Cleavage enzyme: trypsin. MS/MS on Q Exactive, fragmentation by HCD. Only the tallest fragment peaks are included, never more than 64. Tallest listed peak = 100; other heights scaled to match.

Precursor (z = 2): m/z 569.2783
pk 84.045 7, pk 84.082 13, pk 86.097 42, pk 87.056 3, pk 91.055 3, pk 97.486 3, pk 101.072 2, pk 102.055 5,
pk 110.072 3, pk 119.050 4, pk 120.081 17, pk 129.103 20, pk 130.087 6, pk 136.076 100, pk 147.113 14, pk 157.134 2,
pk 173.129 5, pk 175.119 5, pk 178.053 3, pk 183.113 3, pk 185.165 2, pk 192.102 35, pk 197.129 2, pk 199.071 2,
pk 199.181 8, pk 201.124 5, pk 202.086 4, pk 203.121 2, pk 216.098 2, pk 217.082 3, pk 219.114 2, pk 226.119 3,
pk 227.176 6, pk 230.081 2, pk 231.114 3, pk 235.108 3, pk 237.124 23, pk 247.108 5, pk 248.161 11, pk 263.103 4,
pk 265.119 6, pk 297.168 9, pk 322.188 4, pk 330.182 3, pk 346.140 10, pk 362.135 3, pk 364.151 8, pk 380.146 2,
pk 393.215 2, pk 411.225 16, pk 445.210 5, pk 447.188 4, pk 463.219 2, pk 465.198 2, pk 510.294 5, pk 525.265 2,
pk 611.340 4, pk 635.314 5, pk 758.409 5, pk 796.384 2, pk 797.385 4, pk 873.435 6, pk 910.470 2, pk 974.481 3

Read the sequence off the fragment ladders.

Precursor m/z 569.2783 at 2+ works out to 1136.542 Da neutral mass.

The y-ion series, read from the C-terminus, with a start of 19.018 (water plus a proton):
y1 147.113: +128.095 = K
y2 248.161: +101.048 = T
y3 411.225: +163.064 = Y
y4 510.294: +99.069 = V
y5 611.340: +101.046 = T
y6 758.409: +147.069 = F
y7 873.435: +115.026 = D
y8 974.481: +101.046 = T
How far from the last y ion to MH+? 163.07 = Y

Beginning at a proton (1.007), read the b ions from the N-terminus:
b2 265.119: +264.112 = possibly T + Y (order not shown)
b3 380.146: +115.027 = D

Result: YTDFTVYTK, 1136.539 Da (calculated).

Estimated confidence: 0.99
Fragment matches:
- imm. K-NH3, 84.082
- imm. F, 120.081
- y1-H2O, 129.103
- y1-NH3, 130.087
- imm. Y, 136.076
- y1, 147.113
- int TV-CO, 173.129
- int TV-H2O, 183.113
- int TD-H2O, 199.071
- int TV, 201.124
- int TD, 217.082
- int DF-CO, 235.108
- a2, 237.124
- b2-H2O, 247.108
- y2, 248.161
- int DF, 263.103
- b2, 265.119
- y5-H2O++, 297.168
- int TDF-H2O, 346.140
- b3-H2O, 362.135
- int TDF, 364.151
- b3, 380.146
- y3-H2O, 393.215
- y3, 411.225
- int DFTV, 463.219
- int TDFT, 465.198
- y4, 510.294
- y5, 611.340
- y6, 758.409
- y7, 873.435
- y8, 974.481